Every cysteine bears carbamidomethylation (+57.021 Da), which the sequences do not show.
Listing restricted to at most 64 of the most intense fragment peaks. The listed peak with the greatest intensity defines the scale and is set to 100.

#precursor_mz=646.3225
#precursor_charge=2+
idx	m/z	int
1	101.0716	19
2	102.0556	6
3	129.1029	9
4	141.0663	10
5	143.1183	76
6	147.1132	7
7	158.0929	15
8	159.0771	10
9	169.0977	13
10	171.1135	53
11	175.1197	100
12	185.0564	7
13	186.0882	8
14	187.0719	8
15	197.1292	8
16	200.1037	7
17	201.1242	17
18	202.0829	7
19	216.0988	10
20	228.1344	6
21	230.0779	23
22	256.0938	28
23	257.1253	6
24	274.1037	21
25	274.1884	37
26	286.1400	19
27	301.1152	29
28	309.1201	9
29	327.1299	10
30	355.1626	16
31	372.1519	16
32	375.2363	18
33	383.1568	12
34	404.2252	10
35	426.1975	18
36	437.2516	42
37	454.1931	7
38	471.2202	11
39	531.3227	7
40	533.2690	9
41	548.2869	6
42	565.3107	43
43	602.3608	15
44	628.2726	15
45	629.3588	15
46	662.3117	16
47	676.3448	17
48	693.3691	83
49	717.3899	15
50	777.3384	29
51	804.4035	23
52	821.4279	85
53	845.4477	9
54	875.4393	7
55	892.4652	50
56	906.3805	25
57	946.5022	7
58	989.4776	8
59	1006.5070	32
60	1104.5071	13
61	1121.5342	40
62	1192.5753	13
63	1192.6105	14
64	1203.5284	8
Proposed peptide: VADNAQQQYVR [confident]
PTMs: none | Molecular formula: C54H86N18O19 | Precursor mass error: -0.9 ppm | Protein match: ATP-dependent RNA helicase DDX54 (DDX54, Q8TDD1) | Species: Homo sapiens
Annotation: 175.1197 is y1; 274.1884 is y2; 437.2516 is y3; 565.3107 is y4; 693.3691 is y5; 821.4279 is y6; 892.4652 is y7; 1006.5070 is y8; 1121.5342 is y9; 1192.5753 is y10; 171.1135 is b2; 286.1400 is b3; 471.2202 is b5; 158.0929 is y1-NH3; 548.2869 is y4-NH3; 676.3448 is y5-NH3; 804.4035 is y6-NH3; 875.4393 is y7-NH3; 989.4776 is y8-NH3; 1104.5071 is y9-NH3; 383.1568 is b4-NH3; 454.1931 is b5-NH3; 143.1183 is a2; 159.0771 is int. AD-CO; 186.0882 is int. NA; 187.0719 is int. AD; 200.1037 is int. AQ; 202.0829 is int. DN-CO; 230.0779 is int. DN; 257.1253 is int. QQ; 301.1152 is int. ADN; 372.1519 is int. ADNA; 101.0716 is imm(Q)

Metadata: The sample was sourced from Homo sapiens. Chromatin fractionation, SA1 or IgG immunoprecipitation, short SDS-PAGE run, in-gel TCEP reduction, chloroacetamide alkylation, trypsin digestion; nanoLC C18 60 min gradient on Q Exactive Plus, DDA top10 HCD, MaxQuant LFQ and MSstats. Recorded for this sample: strain: HCT116 RAD21-mAID-mClover OsTIR1; material: chromatin-bound protein immunoprecipitate. Peptides were produced with trypsin as the protease. Note that fragments of known charge are reported as if singly charged.